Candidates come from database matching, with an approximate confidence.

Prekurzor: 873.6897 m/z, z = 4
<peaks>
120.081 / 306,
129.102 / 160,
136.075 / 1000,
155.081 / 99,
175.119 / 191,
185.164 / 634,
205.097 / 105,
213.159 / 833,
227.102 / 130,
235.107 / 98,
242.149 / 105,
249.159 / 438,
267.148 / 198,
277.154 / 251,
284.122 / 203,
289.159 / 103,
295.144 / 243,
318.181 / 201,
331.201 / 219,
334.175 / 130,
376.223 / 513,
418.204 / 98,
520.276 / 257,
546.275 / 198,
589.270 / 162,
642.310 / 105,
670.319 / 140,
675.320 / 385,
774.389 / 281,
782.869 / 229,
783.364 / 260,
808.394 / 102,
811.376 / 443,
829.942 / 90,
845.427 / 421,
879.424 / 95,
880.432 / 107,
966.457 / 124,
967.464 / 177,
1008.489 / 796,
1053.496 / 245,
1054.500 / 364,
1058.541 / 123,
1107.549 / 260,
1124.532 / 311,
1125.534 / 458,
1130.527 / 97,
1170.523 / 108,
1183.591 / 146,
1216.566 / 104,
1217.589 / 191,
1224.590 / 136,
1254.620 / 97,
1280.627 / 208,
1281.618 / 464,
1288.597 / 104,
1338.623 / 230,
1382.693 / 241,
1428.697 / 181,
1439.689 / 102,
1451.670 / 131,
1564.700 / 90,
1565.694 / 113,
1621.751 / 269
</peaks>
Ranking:
#1 VLYLGAASGTTVSHVSDLVGPEGC[+71.0371]VYAVEFSHR | 0.40
Identified fragments:
Imm-F: 120.081
Imm-Y: 136.075
GP internal: 155.081
y1: 175.119
a2: 185.164
b2: 213.159
PE internal: 227.102
YA internal: 235.107
LGA internal: 242.149
LY-CO internal: 249.159
LY internal: 277.154
GPE internal: 284.122
YLG internal: 334.175
b3: 376.223
y4: 546.275
y5: 675.320
y6: 774.389
y13^2+: 782.869
y13^2+ 13C: 783.364
y14^2+: 811.376
y7: 845.427
y17-NH3^2+: 966.457
y8: 1008.489
y9: 1107.549
y10: 1281.618
y11: 1338.623
y14: 1621.751

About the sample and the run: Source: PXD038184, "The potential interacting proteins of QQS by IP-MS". The origin of the sample is Arabidopsis thaliana. Experimental condition: material: anthers; time: flower stage 12-15; extract: immunoprecipitate. Enzyme used for proteolysis: trypsin. Spectra were acquired by HCD fragmentation; the instrument was LTQ.